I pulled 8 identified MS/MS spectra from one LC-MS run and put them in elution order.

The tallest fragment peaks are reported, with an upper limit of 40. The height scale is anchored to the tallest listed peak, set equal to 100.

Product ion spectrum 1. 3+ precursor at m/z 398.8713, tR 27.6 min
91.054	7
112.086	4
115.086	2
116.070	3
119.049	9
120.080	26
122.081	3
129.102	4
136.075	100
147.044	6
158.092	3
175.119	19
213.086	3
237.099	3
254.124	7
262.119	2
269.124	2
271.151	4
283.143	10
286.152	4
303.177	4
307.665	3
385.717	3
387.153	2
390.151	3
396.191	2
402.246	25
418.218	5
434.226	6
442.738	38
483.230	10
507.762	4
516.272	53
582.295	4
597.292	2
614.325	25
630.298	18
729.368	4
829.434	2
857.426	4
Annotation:
imm. R-NH3 112.09
imm. F 120.08
imm. Y 136.08
y1-NH3+ 158.09
y1+ 175.12
int PD 213.09
int FN 262.12
int NR 271.15
a2+ 283.14
y2-NH3+ 286.15
y2+ 303.18
y5++ 307.67
y6++ 385.72
y3+ 402.25
int FNR 418.22
y7-NH3++ 434.23
y7++ 442.74
int NRPD 483.23
y8-NH3++ 507.76
y8++ 516.27
y5-NH3+ 597.29
y5+ 614.33
Leading candidate: YFNRPDVQR [0.99]
Calculated monoisotopic mass: 1193.5942 Da
Bond coverage: 7 of 8
Residues whose order the peaks leave open: P5-D6

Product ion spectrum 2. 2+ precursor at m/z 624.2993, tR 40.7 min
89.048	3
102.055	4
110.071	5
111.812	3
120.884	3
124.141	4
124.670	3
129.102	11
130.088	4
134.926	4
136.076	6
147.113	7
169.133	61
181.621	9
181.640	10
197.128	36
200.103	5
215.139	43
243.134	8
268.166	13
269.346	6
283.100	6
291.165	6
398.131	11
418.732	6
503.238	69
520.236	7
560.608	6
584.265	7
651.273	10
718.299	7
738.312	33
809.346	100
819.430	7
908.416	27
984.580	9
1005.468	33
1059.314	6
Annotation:
a1+ 102.06
y1-H2O+ 129.10
y1-NH3+ 130.09
y1+ 147.11
int PV-CO 169.13
int PV 197.13
a2+ 215.14
b2+ 243.13
int PVA 268.17
y3+ 291.17
y10++ 503.24
y5+ 520.24
y6+ 651.27
y7+ 738.31
y8+ 809.35
y9+ 908.42
y10+ 1005.47
Leading candidate: EIPVASMDNSGK [0.99]
Calculated monoisotopic mass: 1246.5864 Da
Bond coverage: 8 of 11
Residues whose order the peaks leave open: E1-I2, D8-N9, S10-G11

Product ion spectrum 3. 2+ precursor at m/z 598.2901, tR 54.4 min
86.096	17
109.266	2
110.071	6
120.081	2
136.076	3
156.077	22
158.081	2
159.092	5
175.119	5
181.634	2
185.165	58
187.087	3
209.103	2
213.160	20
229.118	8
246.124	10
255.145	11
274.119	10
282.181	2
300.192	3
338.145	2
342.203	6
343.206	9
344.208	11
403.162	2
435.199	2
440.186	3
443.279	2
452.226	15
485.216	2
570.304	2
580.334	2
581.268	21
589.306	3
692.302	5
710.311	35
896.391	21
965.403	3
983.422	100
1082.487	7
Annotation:
imm. L/I 86.10
imm. Y 136.08
imm. W 159.09
y1+ 175.12
a2+ 185.17
b2+ 213.16
int SW-CO 246.12
int SW 274.12
b3-H2O+ 282.18
b3+ 300.19
int SWE 403.16
y4-NH3+ 435.20
y7-NH3++ 440.19
y4+ 452.23
y5+ 581.27
y6-H2O+ 692.30
y6+ 710.31
y7+ 896.39
y8-H2O+ 965.40
y8+ 983.42
y9+ 1082.49
Leading candidate: LVSWEEGGYR [0.99]
Calculated monoisotopic mass: 1194.5669 Da
Bond coverage: 7 of 9
Residues whose order the peaks leave open: G7-Y9

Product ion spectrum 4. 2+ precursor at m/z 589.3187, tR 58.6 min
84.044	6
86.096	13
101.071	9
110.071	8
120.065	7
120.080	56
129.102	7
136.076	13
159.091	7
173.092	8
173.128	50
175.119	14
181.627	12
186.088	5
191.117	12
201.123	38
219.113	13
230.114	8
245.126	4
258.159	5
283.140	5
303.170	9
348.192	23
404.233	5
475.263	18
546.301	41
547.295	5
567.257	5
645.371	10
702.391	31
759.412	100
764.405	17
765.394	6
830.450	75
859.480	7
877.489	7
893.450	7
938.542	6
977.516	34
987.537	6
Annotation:
imm. L/I 86.10
imm. F 120.08
a2+ 173.13
y1+ 175.12
int AGG 186.09
int FA-CO 191.12
b2+ 201.12
int FA 219.11
y2-NH3+ 245.13
b3+ 348.19
y5+ 475.26
y6+ 546.30
y7+ 645.37
y8+ 702.39
y9+ 759.41
y10+ 830.45
y11+ 977.52
Leading candidate: SLFAGGVAGGVSR [0.99]
Calculated monoisotopic mass: 1176.6251 Da
Bond coverage: 8 of 12
Residues whose order the peaks leave open: S1-L2, G9-S12

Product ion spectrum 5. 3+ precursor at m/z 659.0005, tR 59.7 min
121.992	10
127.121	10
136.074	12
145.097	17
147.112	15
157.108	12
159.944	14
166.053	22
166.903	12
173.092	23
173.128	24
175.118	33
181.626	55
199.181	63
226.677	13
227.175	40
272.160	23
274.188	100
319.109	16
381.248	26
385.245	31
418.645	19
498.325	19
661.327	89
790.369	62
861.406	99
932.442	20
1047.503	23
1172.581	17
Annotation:
int TA-CO 145.10
y1-H2O+ 157.11
int TA 173.09
y1+ 175.12
a2+ 199.18
b2+ 227.18
int TAV 272.16
y2+ 274.19
int GM[Oxidation]N 319.11
b4-H2O+ 381.25
int LTAV 385.25
b5+ 498.33
y6+ 661.33
y7+ 790.37
y8+ 861.41
y9+ 932.44
Leading candidate: ILTAVVQGM[Oxidation]NAAEGNTDVR [0.90]
Calculated monoisotopic mass: 1973.9840 Da
Bond coverage: 8 of 18
Protein match: Importin subunit beta-1 (KPNB1, Q9FJD4)
Taxon: Arabidopsis thaliana
Residues whose order the peaks leave open: T3-V5, V6-N10, G14-D17

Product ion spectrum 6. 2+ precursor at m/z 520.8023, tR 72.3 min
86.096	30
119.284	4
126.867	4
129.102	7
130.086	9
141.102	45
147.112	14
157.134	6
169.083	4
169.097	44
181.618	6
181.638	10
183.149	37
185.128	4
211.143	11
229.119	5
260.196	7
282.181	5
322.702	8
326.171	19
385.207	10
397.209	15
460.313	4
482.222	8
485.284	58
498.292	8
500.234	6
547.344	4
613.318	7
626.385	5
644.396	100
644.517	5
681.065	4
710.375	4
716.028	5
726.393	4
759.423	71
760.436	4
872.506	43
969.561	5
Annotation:
imm. L/I 86.10
y1-H2O+ 129.10
y1-NH3+ 130.09
a2+ 141.10
y1+ 147.11
b2+ 169.10
int PI-CO 183.15
int PI 211.14
int ID 229.12
y2+ 260.20
b3+ 282.18
y6++ 322.70
int PID 326.17
int PSSL 385.21
b4+ 397.21
y4+ 460.31
y9++ 485.28
int PSSLI 498.29
y5+ 547.34
y6-H2O+ 626.39
y6+ 644.40
y7+ 759.42
y8+ 872.51
y9+ 969.56
Leading candidate: APIDPSSLIK [0.99]
Calculated monoisotopic mass: 1039.5914 Da
Bond coverage: 8 of 9
Residues whose order the peaks leave open: S7-L8

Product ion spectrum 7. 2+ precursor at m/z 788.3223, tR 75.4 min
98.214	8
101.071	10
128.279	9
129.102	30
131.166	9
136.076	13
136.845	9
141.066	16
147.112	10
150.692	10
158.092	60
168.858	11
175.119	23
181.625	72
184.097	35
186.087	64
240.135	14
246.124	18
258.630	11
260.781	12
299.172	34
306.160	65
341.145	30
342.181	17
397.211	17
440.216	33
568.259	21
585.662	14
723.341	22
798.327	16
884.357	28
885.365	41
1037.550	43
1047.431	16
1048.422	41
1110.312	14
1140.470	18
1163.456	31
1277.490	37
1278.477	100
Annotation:
imm. Y 136.08
a2+ 158.09
y1+ 175.12
b2+ 186.09
b3+ 299.17
y2+ 306.16
y4+ 568.26
y7+ 884.36
y8+ 1047.43
Leading candidate: NAIDDYSNDFDMR [0.99]
Calculated monoisotopic mass: 1574.6307 Da
Bond coverage: 7 of 12
Residues whose order the peaks leave open: N1-A2, S7-D9, F10-D11

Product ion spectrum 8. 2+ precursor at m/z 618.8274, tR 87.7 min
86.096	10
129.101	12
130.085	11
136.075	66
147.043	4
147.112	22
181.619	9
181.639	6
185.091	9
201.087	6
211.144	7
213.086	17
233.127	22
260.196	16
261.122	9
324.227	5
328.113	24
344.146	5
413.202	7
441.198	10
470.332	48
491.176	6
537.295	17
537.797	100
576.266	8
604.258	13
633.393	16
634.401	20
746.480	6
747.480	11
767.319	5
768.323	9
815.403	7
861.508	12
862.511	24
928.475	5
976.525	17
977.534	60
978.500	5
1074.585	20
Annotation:
imm. L/I 86.10
y1-H2O+ 129.10
y1-NH3+ 130.09
imm. Y 136.08
y1+ 147.11
int PD-CO 185.09
int PL 211.14
int PD 213.09
a2+ 233.13
y2+ 260.20
b2+ 261.12
int PLL 324.23
int PDD 328.11
int DDI 344.15
int PDDI 441.20
y4+ 470.33
b4+ 491.18
y9++ 537.30
a5+ 576.27
b5+ 604.26
y5+ 633.39
y6+ 746.48
b6+ 767.32
y7+ 861.51
y8+ 976.53
Leading candidate: YPDDIYPLLK [0.99]
Calculated monoisotopic mass: 1235.6438 Da
Bond coverage: 8 of 9
Residues whose order the peaks leave open: P7-L8

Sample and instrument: The sample was obtained from Arabidopsis thaliana. Immunoprecipitation of tagged DCS proteins, on-bead Lys-C/trypsin digestion, StageTip cleanup; Easy-nLC 1200 with a 35 cm C18 column, 75 min gradient; Orbitrap Eclipse DDA with HCD fragmentation and ion-trap MS2. Recorded for this sample: genotype: DCS3 overexpression (HA tag); treatment: immunoprecipitation bait DCS3 (HA tag). Protein cleavage by trypsin. Precursors were fragmented using HCD.